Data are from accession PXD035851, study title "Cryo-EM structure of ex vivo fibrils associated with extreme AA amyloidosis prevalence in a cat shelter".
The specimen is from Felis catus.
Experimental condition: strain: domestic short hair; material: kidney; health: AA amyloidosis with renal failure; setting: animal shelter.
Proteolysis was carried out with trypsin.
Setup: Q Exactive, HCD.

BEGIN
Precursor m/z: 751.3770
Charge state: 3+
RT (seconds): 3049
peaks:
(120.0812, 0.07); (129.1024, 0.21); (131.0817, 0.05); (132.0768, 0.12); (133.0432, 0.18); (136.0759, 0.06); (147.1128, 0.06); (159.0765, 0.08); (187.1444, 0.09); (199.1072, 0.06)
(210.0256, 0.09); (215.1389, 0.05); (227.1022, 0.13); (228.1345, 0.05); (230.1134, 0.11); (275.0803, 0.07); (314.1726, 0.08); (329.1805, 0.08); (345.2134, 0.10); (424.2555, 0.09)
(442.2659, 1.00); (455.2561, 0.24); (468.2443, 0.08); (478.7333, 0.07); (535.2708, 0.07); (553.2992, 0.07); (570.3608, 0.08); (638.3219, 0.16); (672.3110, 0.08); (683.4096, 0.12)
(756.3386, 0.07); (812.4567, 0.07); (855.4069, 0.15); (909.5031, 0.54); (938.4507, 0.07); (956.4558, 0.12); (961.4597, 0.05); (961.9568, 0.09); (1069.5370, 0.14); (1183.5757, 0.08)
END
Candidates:
  KFTTM[Oxidation]MVTLNC[Carbamidomethyl]PELQPPTK [more likely than not]
  KFTTMM[Oxidation]VTLNC[Carbamidomethyl]PELQPPTK [less likely]
These differ only in where the modification sits.
Species: Felis catus | Precursor neutral mass: 2251.109 Da
Peak assignments (first sequence):
mz,ion
120.08,Imm-F
129.10,y1-H2O
133.04,Imm-C(cam)
147.11,y1
187.14,int TL-CO
199.11,int PT
215.14,int TL
227.10,int PE
228.13,int LN
275.08,int NC[Carbamidomethyl]
329.18,int TLN
345.21,y3
424.26,y4-H2O
442.27,y4
455.26,y8++
468.24,int PELQ
478.73,b8++
535.27,b9++
553.30,y5-NH3
672.31,b11++
683.41,y6
756.34,b6
812.46,y7
855.41,b7
909.50,y8
938.45,y16++
956.46,b8
1069.54,b9
1183.58,b10